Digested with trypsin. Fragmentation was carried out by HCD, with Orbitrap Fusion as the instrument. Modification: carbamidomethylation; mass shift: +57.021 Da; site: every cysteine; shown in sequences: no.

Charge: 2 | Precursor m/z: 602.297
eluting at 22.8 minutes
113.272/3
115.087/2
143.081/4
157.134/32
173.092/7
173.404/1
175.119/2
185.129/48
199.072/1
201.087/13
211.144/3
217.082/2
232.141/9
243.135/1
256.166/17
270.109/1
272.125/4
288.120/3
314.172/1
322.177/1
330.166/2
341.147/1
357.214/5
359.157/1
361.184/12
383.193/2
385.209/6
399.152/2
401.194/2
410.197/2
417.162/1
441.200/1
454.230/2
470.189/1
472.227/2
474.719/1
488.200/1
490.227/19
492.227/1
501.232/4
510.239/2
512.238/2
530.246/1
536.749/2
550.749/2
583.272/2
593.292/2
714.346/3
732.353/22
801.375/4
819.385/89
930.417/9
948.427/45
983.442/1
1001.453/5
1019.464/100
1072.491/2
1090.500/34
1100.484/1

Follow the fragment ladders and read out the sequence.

Charge 2+ and m/z 602.297 put the neutral mass of the precursor at 1202.579 Da.

y series, reading in from the C-terminus, initial value water plus a proton (19.018):
y1 175.119: +156.101 = R
y2 232.141: +57.022 = G
y3 361.184: +129.043 = E
y4 490.227: +129.043 = E
y6 732.353: +242.126 = possibly E + L/I, or K + N (order not shown)
y7 819.385: +87.032 = S
y8 948.427: +129.042 = E
y9 1019.464: +71.037 = A
y10 1090.500: +71.036 = A
From: last y ion; to: whole peptide (MH+); difference: 113.09 = L/I

b series read N-terminus first; origin at a proton (1.007):
b2 185.129: +184.122 = possibly A + L/I (order not shown)
b3 256.166: +71.037 = A
b4 385.209: +129.043 = E

Putting the steps together: LAAES<gap 242.126>EEGR. This is not a full sequence. Leu and Ile weigh the same, so both are written L.

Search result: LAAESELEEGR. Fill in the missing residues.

- EL: calculated 242.127, observed 242.126
Whole peptide: calculated 1202.578 Da, measured 1202.579.

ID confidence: 0.99
Peaks accounted for: 1019.464: y9; 819.385: y7; 185.129: b2; 948.427: y8; 1090.500: y10; 157.134: a2; 732.353: y6; 490.227: y4; 256.166: b3; 201.087: internal AE; 361.184: y3; 232.141: y2; 930.417: y8-18; 173.092: internal AE-28; 385.209: b4; 357.214: a4; 1001.453: y9-18; 272.125: internal AAE; 501.232: y9-18(2+); 143.081: internal AA; 801.375: y7-18; 288.120: internal AES; 714.346: y6-18; 217.082: internal ES; 401.194: y7-18(2+); 1072.491: y10-18; 175.119: y1; 536.749: y10-18(2+); 115.087: internal AA-28; 583.272: b6-18; 454.230: b5-18; 330.166: internal SEL; 510.239: y9(2+); 593.292: parent-18(2+); 410.197: y7(2+); 243.135: internal EL; 270.109: internal AES-18; 474.719: y8(2+); 417.162: internal AESE; 359.157: internal AAES; 199.072: internal ES-18